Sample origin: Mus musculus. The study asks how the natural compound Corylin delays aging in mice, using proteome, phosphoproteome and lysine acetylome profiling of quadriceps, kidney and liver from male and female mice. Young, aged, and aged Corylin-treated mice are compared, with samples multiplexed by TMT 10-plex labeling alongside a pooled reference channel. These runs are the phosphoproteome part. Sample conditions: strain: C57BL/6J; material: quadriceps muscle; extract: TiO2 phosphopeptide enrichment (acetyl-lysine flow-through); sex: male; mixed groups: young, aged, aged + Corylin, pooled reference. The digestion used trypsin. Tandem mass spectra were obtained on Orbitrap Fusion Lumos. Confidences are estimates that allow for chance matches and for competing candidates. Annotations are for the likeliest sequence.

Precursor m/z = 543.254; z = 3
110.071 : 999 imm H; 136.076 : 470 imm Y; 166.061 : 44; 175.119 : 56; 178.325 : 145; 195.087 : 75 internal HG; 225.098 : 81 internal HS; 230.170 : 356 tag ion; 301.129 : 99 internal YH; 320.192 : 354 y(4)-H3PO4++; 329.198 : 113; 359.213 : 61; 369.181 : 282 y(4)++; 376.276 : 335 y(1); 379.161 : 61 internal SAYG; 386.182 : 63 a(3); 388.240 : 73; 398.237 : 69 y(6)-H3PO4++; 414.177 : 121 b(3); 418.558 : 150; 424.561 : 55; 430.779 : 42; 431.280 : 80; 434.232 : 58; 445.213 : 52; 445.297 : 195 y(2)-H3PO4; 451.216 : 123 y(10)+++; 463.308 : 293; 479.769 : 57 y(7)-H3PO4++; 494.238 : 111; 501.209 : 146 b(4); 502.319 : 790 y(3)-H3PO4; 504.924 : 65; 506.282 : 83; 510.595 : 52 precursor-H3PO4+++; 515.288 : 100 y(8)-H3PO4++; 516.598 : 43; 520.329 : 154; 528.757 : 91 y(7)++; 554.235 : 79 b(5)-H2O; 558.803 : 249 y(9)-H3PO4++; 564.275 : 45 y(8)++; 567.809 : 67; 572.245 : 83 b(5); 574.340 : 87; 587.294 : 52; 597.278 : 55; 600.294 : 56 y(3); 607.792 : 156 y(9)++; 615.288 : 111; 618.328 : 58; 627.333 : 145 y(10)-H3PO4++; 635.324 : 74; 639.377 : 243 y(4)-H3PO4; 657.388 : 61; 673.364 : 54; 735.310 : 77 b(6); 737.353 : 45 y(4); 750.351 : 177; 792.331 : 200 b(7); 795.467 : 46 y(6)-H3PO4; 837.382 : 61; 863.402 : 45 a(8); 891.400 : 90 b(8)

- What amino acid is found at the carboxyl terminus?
  It is lysine (K).

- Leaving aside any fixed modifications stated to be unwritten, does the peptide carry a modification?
  Yep: acetylation on the N-terminus, phosphorylation on S11 and a TMT 6/10/11-plex tag on K12.

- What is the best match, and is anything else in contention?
  (ac)-AYHSAYGVHGS(ph)K(tmt)
Reliability: high